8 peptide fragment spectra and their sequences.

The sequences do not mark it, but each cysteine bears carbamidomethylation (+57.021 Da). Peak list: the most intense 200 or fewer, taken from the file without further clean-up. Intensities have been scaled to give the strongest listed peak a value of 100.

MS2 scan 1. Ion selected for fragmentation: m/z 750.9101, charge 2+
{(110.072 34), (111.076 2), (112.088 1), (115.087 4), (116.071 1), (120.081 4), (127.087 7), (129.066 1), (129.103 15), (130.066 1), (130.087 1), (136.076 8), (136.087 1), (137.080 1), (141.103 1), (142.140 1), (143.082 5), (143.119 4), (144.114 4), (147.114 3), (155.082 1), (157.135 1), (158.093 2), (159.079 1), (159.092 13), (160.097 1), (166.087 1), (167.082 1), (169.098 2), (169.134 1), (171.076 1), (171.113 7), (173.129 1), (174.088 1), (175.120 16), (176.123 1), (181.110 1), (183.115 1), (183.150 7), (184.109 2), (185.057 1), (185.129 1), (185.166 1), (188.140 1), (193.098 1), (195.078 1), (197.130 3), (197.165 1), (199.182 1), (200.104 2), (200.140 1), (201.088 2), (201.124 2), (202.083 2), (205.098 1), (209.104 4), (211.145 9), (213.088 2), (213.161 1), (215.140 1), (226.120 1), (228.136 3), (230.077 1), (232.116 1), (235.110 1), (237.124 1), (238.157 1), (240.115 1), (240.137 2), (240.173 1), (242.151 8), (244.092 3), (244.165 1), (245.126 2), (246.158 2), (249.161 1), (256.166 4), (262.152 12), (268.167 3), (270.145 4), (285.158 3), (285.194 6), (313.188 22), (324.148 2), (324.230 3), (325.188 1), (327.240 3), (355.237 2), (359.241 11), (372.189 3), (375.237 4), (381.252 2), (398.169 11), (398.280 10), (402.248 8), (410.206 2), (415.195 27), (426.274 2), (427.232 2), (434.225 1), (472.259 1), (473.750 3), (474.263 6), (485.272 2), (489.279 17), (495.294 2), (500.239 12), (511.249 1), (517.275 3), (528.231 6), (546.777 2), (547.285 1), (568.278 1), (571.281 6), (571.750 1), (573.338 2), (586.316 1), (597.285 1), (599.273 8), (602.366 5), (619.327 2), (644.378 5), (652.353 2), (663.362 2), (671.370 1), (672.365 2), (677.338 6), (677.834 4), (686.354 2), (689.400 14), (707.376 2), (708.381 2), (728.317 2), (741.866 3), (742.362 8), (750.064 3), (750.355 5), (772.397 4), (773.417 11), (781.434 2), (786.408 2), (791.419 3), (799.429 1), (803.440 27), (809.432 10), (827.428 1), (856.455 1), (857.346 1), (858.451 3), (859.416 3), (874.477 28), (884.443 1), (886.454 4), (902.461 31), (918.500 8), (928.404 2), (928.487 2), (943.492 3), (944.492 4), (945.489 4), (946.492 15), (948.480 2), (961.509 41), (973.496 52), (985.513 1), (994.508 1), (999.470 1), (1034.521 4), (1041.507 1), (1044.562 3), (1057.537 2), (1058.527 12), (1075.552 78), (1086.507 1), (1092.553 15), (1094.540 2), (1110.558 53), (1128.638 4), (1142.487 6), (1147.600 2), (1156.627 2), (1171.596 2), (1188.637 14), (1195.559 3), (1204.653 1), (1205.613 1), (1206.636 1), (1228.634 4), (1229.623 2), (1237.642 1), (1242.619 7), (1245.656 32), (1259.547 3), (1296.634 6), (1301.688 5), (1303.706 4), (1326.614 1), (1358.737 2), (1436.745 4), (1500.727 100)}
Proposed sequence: AALGLNSANSINISR
Estimated confidence: confident, 99%
Assignments: immonium R-NH3 = 112.088; a2 = 115.087; b2 = 143.082; y1-NH3 = 158.093; y1 = 175.120; y1 13C = 176.123; b3-H2O = 238.157; internal ALG = 242.151; y2-NH3 = 245.126; b3 = 256.166; y2 = 262.152; internal GLN = 285.158; a4 = 285.194; b4 = 313.188; internal ALGL = 355.237; internal GLNS = 372.189; y3 = 375.237; a5 = 398.280; b5 = 426.274; y4 = 489.279; y5 = 602.366; y6-NH3 = 672.365; y6 = 689.400; y7-NH3 = 786.408; y7 = 803.440; y8 = 874.477; y9-H2O = 943.492; y9 = 961.509; y10-H2O = 1057.537; y10-NH3 = 1058.527; y10 = 1075.552; y11 = 1188.637; y12-NH3 = 1228.634; y12 = 1245.656; y13 = 1358.737

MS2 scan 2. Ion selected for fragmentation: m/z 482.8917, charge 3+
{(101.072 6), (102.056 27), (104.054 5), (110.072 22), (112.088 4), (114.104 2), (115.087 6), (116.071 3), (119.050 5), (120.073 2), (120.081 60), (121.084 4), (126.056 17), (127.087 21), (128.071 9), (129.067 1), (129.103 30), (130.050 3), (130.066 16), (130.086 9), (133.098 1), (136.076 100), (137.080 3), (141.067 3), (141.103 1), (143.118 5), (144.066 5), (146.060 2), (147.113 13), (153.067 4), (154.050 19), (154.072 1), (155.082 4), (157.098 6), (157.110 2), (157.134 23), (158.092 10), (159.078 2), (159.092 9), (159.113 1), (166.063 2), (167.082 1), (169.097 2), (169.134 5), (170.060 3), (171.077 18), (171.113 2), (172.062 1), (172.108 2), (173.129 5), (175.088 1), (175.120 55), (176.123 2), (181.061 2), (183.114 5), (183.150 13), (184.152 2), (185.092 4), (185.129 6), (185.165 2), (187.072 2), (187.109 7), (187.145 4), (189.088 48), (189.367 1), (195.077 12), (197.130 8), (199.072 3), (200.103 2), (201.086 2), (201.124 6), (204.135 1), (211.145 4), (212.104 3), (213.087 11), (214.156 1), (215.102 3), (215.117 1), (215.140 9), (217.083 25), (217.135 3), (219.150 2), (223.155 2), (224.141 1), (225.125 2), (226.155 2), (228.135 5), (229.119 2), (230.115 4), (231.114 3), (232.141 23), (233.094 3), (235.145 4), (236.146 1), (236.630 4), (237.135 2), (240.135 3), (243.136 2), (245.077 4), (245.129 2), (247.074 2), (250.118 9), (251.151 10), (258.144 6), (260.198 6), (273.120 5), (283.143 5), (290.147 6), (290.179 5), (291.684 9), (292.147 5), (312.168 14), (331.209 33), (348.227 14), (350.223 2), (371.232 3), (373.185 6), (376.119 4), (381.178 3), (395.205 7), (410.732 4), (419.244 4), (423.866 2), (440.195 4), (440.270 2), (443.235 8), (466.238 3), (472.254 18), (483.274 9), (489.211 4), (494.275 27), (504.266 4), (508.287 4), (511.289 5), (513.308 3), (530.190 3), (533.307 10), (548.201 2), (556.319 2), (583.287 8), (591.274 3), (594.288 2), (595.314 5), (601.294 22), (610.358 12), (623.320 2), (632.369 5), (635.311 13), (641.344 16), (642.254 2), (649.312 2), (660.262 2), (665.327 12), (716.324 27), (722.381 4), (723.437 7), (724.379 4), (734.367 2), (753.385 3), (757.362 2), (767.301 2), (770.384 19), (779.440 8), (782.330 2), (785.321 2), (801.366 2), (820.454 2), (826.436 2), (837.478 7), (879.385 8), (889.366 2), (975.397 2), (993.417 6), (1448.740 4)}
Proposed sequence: LHVDEAM(+15.99)MDEIK
Estimated confidence: fairly confident, 90%
Assignments: immonium E = 102.056; immonium M = 104.054; immonium H = 110.072; y1-H2O = 129.103; y1-NH3 = 130.086; y1 = 147.113; a2 = 223.155; b2 = 251.151; y2 = 260.198; b3 = 350.223; y3-H2O = 371.232; y4 = 504.266; b5 = 594.288; y5 = 635.311; b6 = 665.327

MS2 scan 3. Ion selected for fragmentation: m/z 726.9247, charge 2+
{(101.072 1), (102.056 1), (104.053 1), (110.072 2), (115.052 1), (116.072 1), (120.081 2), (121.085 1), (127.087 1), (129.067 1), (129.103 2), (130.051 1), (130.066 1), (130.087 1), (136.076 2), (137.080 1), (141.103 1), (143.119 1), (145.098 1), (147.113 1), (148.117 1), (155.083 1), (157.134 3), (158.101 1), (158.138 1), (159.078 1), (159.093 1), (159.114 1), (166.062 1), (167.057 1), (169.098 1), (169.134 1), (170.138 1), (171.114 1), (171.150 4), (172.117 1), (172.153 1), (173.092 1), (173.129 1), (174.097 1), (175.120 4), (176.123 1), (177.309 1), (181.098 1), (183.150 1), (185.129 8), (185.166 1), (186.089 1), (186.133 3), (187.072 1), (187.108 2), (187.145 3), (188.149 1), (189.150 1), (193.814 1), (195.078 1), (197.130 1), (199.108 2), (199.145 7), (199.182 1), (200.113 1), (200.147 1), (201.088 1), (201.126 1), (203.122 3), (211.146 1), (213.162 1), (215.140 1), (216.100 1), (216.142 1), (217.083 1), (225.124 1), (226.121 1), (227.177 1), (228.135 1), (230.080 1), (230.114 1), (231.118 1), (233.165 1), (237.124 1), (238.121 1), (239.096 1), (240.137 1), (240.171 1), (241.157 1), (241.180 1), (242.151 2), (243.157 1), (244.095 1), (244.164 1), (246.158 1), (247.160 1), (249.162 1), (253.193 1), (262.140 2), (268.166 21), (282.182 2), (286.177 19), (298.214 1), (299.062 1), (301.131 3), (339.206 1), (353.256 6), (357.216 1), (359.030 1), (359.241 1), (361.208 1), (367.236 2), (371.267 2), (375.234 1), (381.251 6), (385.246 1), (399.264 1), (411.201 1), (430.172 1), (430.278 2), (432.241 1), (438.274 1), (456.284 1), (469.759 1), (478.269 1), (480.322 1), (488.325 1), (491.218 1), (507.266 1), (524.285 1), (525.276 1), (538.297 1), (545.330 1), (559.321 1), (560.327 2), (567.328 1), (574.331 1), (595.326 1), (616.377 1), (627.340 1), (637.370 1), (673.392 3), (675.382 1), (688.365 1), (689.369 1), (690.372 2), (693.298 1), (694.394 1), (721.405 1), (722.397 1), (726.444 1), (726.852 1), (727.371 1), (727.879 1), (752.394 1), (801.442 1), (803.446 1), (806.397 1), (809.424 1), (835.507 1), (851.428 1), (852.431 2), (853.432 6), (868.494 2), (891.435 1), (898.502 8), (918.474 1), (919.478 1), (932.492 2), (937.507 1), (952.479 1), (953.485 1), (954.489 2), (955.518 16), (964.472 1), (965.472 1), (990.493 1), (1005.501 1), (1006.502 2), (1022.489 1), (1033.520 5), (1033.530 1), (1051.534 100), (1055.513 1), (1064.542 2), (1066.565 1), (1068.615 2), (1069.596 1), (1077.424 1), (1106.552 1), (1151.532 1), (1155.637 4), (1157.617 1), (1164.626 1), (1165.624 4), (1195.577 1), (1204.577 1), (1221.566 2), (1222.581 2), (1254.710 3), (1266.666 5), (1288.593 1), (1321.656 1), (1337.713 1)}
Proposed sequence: VVVSLGPQGALAVDK
Estimated confidence: confident, 99%
Assignments: immonium Q = 101.072; y1-H2O = 129.103; y1-NH3 = 130.087; y1 = 147.113; y1 13C = 148.117; a2 = 171.150; a2 13C = 172.153; b2 = 199.145; b2 13C = 200.147; y2 = 262.140; b3 = 298.214; y3 = 361.208; b4-H2O = 367.236; b4 = 385.246; y10^2 = 478.269; b5-H2O = 480.322; y5 = 545.330; y7 = 673.392; y8 = 801.442; y9 = 898.502; y10-H2O = 937.507; y10 = 955.518; y11 = 1068.615; y12 = 1155.637; y13 = 1254.710

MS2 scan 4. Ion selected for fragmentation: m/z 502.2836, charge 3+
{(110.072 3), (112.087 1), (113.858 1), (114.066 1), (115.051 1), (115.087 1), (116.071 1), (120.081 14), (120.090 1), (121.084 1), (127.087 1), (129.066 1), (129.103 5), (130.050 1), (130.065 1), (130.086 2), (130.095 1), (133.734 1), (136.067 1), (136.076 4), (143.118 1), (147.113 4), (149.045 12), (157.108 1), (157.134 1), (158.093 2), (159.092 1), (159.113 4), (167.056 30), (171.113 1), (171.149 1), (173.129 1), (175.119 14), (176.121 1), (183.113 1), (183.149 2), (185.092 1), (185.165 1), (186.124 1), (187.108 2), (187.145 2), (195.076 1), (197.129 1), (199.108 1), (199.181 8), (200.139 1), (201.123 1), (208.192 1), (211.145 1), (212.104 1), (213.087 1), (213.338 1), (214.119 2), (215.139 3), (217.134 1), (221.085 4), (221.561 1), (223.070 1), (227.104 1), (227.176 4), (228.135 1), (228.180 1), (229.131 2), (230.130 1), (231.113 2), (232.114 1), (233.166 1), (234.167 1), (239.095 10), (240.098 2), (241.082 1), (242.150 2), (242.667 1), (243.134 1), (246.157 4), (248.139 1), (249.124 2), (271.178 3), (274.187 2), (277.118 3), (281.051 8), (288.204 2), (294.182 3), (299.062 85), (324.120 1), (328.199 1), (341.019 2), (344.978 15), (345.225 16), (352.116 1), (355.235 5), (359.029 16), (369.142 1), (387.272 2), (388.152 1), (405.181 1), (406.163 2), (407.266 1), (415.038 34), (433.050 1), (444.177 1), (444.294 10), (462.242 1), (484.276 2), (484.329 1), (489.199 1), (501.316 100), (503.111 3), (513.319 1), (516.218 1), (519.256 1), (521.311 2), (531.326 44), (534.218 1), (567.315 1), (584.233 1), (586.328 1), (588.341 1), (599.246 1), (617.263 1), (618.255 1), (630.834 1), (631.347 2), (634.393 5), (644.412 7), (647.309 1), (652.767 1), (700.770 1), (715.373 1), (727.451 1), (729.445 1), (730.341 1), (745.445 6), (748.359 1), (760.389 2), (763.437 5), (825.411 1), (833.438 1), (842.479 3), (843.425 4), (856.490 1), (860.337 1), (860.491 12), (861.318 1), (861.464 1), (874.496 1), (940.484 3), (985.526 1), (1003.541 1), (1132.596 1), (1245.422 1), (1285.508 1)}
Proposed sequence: LLQFEETLSVVAR
Estimated confidence: confident, 99%
Assignments: immonium R-NH3 = 112.087; immonium F = 120.081; immonium F 13C = 121.084; y1-H2O = 157.108; y1-NH3 = 158.093; y1 = 175.119; y1 13C = 176.121; a2 = 199.181; b2 = 227.176; b2 13C = 228.180; y2-NH3 = 229.131; y2 = 246.157; y3-NH3 = 328.199; y3 = 345.225; b3 = 355.235; internal FEE-H2O = 388.152; internal QFE = 405.181; internal FEE = 406.163; y4 = 444.294; y5-H2O = 513.319; y5 = 531.326; internal QFEE = 534.218; y11-H2O^2 = 630.834; b5 = 631.347; y6 = 644.412; y7-H2O = 727.451; b6 = 760.389; b7-H2O = 843.425; y8-H2O = 856.490; y8 = 874.496; y9-H2O = 985.526; y9 = 1003.541; y10-H2O = 1132.596

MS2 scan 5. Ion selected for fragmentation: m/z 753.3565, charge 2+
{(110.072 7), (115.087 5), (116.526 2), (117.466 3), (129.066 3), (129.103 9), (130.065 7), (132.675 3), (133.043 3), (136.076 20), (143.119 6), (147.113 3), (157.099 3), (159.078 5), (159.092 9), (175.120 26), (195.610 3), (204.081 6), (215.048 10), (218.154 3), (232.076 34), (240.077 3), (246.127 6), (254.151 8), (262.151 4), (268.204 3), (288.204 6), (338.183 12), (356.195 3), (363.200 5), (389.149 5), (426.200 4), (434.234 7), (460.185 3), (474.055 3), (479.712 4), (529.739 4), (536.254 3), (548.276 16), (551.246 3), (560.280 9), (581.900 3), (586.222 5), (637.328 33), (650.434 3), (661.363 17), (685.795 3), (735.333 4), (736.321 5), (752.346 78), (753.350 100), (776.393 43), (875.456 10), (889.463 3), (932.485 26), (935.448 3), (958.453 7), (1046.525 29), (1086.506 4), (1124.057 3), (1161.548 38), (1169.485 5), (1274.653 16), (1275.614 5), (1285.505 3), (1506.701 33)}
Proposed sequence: ACLDNGVDINATSR
Estimated confidence: confident, 99%
Assignments: internal GV-CO = 129.103; immonium C(cam) = 133.043; internal GV = 157.099; y1 = 175.120; a2 = 204.081; b2 = 232.076; y2 = 262.151; y3 = 363.200; internal CLD = 389.149; y4 = 434.234; b4 = 460.185; y5 = 548.276; y6 = 661.363; y7 = 776.393; y8 = 875.456; y9 = 932.485; y10 = 1046.525; y11 = 1161.548; y12 = 1274.653

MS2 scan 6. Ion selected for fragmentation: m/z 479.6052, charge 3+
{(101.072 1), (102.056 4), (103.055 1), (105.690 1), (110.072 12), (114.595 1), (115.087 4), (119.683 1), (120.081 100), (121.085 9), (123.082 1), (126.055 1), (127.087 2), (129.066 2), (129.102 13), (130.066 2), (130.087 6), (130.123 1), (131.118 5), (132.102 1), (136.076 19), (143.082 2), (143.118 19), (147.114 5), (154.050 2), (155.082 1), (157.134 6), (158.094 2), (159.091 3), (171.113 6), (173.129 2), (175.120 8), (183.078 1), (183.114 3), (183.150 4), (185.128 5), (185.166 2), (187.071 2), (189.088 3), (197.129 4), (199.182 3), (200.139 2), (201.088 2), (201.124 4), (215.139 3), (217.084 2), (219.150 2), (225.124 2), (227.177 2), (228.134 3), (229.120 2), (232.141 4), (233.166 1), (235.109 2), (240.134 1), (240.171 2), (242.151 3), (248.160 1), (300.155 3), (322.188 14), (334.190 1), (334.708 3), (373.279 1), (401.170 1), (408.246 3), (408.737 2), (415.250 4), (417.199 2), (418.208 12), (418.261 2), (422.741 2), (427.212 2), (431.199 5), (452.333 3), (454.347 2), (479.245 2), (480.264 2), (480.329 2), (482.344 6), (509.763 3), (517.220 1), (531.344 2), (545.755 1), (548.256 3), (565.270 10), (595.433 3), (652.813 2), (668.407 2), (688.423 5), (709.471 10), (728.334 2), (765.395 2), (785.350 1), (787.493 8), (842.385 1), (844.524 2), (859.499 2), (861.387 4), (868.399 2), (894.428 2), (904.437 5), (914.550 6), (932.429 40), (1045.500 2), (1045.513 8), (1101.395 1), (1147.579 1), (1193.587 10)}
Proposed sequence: RLVLLNYFGEGR
Estimated confidence: confident, 99%
Assignments: immonium E = 102.056; immonium F = 120.081; immonium F 13C = 121.085; b2-NH3^2 = 127.087; immonium Y = 136.076; y1-NH3 = 158.094; y1 = 175.120; y2 = 232.141; b4-NH3^2 = 233.166; y4 = 418.208; b4 = 482.344; y5-NH3 = 548.256; y5 = 565.270; b5 = 595.433; b6 = 709.471; y6 = 728.334; y7 = 842.385

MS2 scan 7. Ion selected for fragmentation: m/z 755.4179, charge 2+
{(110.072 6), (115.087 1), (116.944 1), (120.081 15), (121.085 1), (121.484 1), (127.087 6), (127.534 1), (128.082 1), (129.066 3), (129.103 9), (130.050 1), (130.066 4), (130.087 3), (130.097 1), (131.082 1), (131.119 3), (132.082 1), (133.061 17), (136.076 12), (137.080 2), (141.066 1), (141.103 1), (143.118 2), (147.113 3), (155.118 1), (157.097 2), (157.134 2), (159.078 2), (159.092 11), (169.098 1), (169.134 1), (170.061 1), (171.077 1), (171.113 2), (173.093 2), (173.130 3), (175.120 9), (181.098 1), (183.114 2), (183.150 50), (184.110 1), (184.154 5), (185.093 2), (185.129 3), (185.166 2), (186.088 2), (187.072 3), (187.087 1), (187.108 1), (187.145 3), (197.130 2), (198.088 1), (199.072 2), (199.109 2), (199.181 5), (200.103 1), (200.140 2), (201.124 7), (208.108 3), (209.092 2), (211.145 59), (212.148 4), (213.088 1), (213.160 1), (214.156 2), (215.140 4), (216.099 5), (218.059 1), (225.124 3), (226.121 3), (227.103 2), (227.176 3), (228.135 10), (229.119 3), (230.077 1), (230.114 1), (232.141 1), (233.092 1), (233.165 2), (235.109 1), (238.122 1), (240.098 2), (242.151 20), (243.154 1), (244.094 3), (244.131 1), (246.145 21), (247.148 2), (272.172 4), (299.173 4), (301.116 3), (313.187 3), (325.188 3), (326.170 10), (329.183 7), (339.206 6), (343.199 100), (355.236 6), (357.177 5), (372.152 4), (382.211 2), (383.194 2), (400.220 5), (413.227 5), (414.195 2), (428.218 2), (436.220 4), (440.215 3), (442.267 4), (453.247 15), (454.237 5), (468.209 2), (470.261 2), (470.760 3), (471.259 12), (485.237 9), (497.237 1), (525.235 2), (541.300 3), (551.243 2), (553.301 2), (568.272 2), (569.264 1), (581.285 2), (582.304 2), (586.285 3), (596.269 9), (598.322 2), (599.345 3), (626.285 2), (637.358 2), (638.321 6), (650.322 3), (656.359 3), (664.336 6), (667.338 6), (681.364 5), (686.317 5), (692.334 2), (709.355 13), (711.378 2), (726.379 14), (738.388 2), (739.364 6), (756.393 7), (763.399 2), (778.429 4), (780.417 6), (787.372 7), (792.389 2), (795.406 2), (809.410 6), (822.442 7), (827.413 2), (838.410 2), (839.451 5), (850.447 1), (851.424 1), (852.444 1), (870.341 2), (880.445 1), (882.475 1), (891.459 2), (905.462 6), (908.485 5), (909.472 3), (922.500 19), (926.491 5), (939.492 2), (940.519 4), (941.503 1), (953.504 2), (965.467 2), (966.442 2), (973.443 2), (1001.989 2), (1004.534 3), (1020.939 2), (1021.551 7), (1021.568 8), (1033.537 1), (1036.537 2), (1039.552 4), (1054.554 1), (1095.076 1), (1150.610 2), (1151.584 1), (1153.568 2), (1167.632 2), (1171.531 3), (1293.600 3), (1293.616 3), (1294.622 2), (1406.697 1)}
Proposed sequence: LQLADNALTVQPLN
Estimated confidence: confident, 99%
Assignments: y1 = 133.061; a2 = 214.156; b2-NH3 = 225.124; y2-H2O = 228.135; y2-NH3 = 229.119; b2 = 242.151; b2 13C = 243.154; y2 = 246.145; y2 13C = 247.148; internal NAL = 299.173; internal ADN = 301.116; internal QLA = 313.187; y3-H2O = 325.188; y3-NH3 = 326.170; internal TVQ = 329.183; internal QPL = 339.206; y3 = 343.199; b3 = 355.236; internal ADNA = 372.152; internal NALT = 400.220; internal QLAD = 428.218; internal LTVQ = 442.267; y4-H2O = 453.247; y4 = 471.259; b5 = 541.300; y5-NH3 = 553.301; b6-NH3 = 638.321; b7-NH3 = 709.355; b7 = 726.379; b8-NH3 = 822.442; b9-H2O = 922.500; b9 = 940.519; b10-H2O = 1021.568; b11-NH3 = 1150.610; b11 = 1167.632

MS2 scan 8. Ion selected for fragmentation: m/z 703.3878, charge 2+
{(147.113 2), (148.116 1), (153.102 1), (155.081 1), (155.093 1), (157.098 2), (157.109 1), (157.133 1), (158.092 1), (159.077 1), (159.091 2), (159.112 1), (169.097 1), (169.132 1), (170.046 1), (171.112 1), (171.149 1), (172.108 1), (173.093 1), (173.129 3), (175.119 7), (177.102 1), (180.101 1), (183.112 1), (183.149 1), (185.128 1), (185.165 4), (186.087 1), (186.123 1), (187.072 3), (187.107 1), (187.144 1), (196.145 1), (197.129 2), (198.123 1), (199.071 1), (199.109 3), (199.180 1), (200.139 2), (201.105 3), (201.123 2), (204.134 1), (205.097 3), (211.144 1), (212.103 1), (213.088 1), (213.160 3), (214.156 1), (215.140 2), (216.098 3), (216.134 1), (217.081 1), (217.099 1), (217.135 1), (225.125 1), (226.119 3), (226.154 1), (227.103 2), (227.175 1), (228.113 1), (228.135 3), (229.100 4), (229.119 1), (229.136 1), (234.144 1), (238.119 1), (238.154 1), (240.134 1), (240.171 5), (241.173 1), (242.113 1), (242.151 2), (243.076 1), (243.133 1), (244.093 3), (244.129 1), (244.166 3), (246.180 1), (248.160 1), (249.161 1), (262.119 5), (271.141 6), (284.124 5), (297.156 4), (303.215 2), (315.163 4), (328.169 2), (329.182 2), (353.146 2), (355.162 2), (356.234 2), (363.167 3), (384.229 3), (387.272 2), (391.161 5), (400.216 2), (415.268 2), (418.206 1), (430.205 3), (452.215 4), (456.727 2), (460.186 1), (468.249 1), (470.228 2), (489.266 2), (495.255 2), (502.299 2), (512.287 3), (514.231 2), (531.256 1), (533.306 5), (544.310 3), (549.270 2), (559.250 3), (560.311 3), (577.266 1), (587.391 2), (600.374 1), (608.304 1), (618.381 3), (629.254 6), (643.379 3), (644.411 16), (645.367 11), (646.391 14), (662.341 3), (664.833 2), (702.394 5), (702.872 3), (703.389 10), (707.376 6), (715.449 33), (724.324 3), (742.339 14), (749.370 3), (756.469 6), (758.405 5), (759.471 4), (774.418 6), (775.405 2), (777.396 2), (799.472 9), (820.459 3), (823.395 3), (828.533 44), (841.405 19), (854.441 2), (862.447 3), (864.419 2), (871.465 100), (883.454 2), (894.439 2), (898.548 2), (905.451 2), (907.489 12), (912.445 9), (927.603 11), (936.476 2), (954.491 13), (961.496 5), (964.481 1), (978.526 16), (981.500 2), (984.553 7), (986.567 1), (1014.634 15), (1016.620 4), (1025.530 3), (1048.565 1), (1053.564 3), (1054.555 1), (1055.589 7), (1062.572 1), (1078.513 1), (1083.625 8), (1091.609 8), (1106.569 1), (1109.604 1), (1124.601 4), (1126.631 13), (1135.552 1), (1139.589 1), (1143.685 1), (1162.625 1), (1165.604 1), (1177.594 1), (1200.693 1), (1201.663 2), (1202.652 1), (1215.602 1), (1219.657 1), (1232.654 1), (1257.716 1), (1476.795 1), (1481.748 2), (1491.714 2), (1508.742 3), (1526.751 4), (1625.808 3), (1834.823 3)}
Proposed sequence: VSQLASLFADQVK
Estimated confidence: fairly confident, 90%
Assignments: y1 = 147.113; y1 13C = 148.116; a2 = 159.112; b2-H2O = 169.097; b2 = 187.107; y2 = 246.180; b3-H2O = 297.156; b3 = 315.163; y4 = 489.266; y5 = 560.311; p^2 = 703.389; y6 = 707.376; y7 = 820.459; y8 = 907.489; y9-NH3 = 961.496; y9 = 978.526; y10 = 1091.609; y11-H2O = 1201.663; y11-NH3 = 1202.652; y11 = 1219.657

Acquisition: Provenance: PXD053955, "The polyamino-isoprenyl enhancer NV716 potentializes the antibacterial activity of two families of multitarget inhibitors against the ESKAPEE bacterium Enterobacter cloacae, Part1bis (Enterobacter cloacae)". The sample was taken from Enterobacter cloacae. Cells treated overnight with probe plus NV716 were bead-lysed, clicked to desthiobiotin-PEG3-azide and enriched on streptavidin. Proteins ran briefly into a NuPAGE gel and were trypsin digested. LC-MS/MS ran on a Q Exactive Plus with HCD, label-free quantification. The peptides result from digestion with trypsin. MS/MS acquired on Q Exactive Plus. The peak lists were processed by MaxQuant, which moves fragments of known charge to their 1+ m/z.